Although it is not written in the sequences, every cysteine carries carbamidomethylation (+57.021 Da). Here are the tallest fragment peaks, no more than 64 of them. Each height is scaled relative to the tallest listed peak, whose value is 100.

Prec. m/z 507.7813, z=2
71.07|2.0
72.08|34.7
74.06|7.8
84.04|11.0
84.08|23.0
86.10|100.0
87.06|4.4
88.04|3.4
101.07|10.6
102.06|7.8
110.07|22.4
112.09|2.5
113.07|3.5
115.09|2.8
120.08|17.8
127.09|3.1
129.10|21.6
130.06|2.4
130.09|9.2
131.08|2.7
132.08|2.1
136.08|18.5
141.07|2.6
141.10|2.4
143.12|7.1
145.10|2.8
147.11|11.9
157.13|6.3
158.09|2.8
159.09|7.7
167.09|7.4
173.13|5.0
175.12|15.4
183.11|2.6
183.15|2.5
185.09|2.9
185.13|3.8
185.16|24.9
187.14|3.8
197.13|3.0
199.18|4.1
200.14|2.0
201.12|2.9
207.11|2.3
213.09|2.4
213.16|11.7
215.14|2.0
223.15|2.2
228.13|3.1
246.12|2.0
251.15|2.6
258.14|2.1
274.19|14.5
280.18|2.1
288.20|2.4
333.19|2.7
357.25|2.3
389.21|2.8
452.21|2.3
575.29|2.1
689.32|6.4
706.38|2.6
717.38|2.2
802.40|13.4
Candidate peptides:
1. LVLNADDVR (99%)
PTMs: none
Calculated mass: 1013.5506 Da
Intensity explained: 46%
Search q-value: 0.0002
Protein: BRO1 domain-containing protein (PHATRDRAFT_43243, B7FR41)
Observed mass: 1013.548 Da
Annotation: 175.12 y1; 274.19 y2; 689.32 y6; 802.40 y7; 213.16 b2; 158.09 y1-NH3; 185.16 a2; 200.14 int. LN-CO; 228.13 int. LN; 72.08 Imm-V; 86.10 Imm-L/I; 87.06 Imm-N; 88.04 Imm-D; 112.09 Imm-R-NH3

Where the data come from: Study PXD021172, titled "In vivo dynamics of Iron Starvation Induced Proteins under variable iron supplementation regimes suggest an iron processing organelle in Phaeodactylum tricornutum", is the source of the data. The sample was taken from Phaeodactylum tricornutum. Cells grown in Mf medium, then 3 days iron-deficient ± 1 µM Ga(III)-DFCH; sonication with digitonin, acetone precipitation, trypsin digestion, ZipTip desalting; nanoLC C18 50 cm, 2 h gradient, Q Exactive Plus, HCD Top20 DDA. Recorded for this sample: material: cells. enzyme=trypsin. Measured on Q Exactive Plus.